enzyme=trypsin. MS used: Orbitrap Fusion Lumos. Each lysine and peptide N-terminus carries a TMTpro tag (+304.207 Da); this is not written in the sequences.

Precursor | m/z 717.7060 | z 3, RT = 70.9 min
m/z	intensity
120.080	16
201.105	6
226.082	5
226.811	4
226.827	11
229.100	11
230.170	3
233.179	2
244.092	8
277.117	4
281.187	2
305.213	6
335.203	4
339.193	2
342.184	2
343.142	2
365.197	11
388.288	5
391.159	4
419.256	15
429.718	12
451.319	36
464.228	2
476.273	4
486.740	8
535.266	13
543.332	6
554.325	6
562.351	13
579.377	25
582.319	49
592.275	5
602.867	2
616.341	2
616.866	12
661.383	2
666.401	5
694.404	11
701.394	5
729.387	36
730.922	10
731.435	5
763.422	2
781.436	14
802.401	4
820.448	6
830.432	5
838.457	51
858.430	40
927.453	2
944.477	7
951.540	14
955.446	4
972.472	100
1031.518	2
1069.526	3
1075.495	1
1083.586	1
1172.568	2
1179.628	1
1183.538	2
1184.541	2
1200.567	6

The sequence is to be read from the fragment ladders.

The neutral mass of the precursor (m/z 717.7060, 3+) is 2150.096 Da.

y ladder (C-terminus first), start = water + proton (19.018):
y1 451.319: +432.301 = K(+304.21)
y2 579.377: +128.058 = Q
y3 694.404: +115.027 = D
y4 781.436: +87.032 = S
y5 838.457: +57.021 = G
y6 951.540: +113.083 = L/I
y8 1179.628: +228.088 = a gap consistent with M + P, or N + N
Spacing between the final y ion and MH+: 971.48 = residues not identified by this step

b series, reading in from the N-terminus, initial value a proton (1.007):
b1 419.256: +418.249 = N with the terminal +304.21
b2 582.319: +163.063 = Y
b3 729.387: +147.068 = F
b4 858.430: +129.043 = E
b5 972.472: +114.042 = N
b6 1069.526: +97.054 = P
b7 1200.567: +131.041 = M

The matching sequence is NYFENPMIGSDQK, which has a calculated mass of 2150.096 Da. The masses do not tell L from I, so that choice is not read from the ladders.

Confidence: 0.99
What each peak is: 120.080 = imm(F) | 201.105 = internal PM-CO | 226.082 = internal EN-H2O | 229.100 = internal PM | 244.092 = internal EN | 277.117 = internal FE | 305.213 = tag ion | 339.193 = y3-NH3++ | 342.184 = internal PMI | 343.142 = internal NPM | 391.159 = internal FEN | 419.256 = b1+ | 451.319 = y1+ | 476.273 = y6++ | 554.325 = a2+ | 562.351 = y2-NH3+ | 579.377 = y2+ | 582.319 = b2+ | 694.404 = y3+ | 701.394 = a3+ | 729.387 = b3+ | 763.422 = y4-H2O+ | 781.436 = y4+ | 820.448 = y5-H2O+ | 830.432 = a4+ | 838.457 = y5+ | 858.430 = b4+ | 944.477 = a5+ | 951.540 = y6+ | 955.446 = b5-NH3+ | 972.472 = b5+ | 1069.526 = b6+ | 1172.568 = a7+ | 1179.628 = y8+ | 1183.538 = b7-NH3+ | 1184.541 = b7-NH3+ isotope | 1200.567 = b7+